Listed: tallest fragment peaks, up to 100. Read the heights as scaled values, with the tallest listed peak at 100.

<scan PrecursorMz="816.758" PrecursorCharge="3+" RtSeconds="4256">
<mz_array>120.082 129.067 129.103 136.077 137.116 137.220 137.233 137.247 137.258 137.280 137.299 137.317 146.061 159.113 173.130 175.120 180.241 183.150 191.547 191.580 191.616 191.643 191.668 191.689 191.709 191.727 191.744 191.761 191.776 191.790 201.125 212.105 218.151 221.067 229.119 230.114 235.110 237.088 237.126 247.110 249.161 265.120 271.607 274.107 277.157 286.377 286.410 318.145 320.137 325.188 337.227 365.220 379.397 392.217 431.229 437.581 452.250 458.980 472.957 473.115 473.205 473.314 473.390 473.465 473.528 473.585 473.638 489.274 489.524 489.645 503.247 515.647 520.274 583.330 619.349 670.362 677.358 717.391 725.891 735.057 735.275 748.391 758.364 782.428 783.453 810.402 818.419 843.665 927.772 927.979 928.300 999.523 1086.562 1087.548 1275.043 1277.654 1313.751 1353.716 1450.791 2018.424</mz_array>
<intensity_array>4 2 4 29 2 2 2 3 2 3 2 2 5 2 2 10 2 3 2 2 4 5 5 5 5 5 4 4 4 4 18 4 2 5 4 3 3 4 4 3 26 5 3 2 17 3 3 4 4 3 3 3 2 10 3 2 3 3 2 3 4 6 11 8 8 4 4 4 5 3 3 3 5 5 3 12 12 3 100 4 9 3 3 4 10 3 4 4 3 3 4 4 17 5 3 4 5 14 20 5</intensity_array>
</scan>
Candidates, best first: {"YLYTADTGLPPGLSSELSSLAHR": "highly likely"}
Elemental formula: C109H170N28O36 | Calculated monoisotopic mass: 2447.2333 Da | Intensity explained: 52% | Bond coverage: 10 of 22 | From protein: Structure-specific endonuclease subunit SLX4 (SLX4, Q8IY92) | Location: 754-776 | Taxon: Homo sapiens | Precursor neutral mass: 2447.252 Da | Stretches of unproven order: Y1-L2, Y3-G8, P11-L13, S15-E16, S19-H22
Matched peaks:
136.077: imm Y
173.130: int. LS-CO
175.120: y1
201.125: int. LS
237.126: int. YT-CO
247.110: int. YT-H2O
249.161: a2
265.120: int. YT
274.107: int. DTG
277.157: b2
365.220: int. GLPP
452.250: int. PPGLS
583.330: y5
670.362: y6
677.358: y13²⁺
725.891: y14²⁺
782.428: y15²⁺
783.453: y7
999.523: y9
1086.562: y10
1353.716: y13
1450.791: y14

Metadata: This sample is of Homo sapiens origin. The sample: strain: HEK293T; material: cells; treatment: untreated; extract: tandem affinity purification (streptavidin and S-protein beads). Proteins were proteolysed with trypsin. Instrument: Q Exactive (fragmentation by HCD).